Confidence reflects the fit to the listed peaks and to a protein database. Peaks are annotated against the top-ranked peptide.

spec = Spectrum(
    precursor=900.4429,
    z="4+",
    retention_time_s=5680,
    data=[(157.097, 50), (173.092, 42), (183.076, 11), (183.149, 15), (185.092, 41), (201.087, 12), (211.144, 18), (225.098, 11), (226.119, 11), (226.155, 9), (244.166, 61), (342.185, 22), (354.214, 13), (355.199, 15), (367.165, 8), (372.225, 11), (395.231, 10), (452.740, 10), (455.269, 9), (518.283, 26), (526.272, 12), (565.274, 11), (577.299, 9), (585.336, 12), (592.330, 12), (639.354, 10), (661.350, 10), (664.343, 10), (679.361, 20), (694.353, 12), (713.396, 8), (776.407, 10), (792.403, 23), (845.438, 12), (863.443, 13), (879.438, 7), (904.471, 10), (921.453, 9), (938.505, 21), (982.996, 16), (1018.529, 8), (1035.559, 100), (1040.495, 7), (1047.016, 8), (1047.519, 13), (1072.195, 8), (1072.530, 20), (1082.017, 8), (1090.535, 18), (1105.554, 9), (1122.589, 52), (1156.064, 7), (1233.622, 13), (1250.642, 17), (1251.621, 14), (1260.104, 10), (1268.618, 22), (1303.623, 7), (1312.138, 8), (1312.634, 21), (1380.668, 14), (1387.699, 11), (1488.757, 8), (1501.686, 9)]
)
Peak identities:
- 244.166: y2 +PK
- 372.225: y3 +Q
- 585.336: y5 +NV
- 713.396: y6 +Q
- 938.505: y8 +PQ
- 1035.559: y9 +P
- 518.283: y9++
- 1122.589: y10 +S
- 1250.642: y11 +Q
- 1387.699: y12 +H
- 694.353: y12++
- 1488.757: y13 +T
- 982.996: y17++
- 1047.016: y18++ +Q
- 1090.535: y19++ +S
- 1156.064: y20++ +M
- 1268.618: y22++ +PQ
- 1312.138: y23++ +S
- 1380.668: y24++ +H
- 1072.195: y28+++
- 201.087: b2 +EA
- 226.155: y2-H2O
- 354.214: y3-H2O
- 355.199: y3-NH3
- 1018.529: y9-NH3
- 1105.554: y10-NH3
- 1233.622: y11-NH3
- 1082.017: y19-NH3++
- 1260.104: y22-NH3++
- 1303.623: y23-NH3++
- 183.076: b2-H2O
- 367.165: b4-H2O
- 577.299: b6-H2O
- 173.092: a2
- 157.097: int PS-CO
- 183.149: int PL-CO
- 185.092: int PS
- 211.144: int PL
- 225.098: int HS
- 226.119: int PQ
- 342.185: int PLM
- 395.231: int PSPL
- 455.269: int PLMI
- 526.272: int PSPLM
- 565.274: int PPQQN
- 592.330: int PLMIH
- 639.354: int PSPLMI
- 664.343: int PPQQNV
- 679.361: int PLMIHS
- 1047.519: y18++ isotope
- 1072.530: y28+++ isotope
- 1312.634: y23++ isotope
Peptide call: EAPSPLMIHSPQMSQFQ[Deamidated]SLTHQSPPQQNVQPK
Probability correct: 65%
Precursor neutral mass: 3597.742 Da

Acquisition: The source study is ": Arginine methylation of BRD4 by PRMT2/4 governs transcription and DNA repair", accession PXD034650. The sample material stems from Homo sapiens. Protease for the digest: trypsin. Fragmentation by HCD; spectra measured on Orbitrap Fusion Lumos.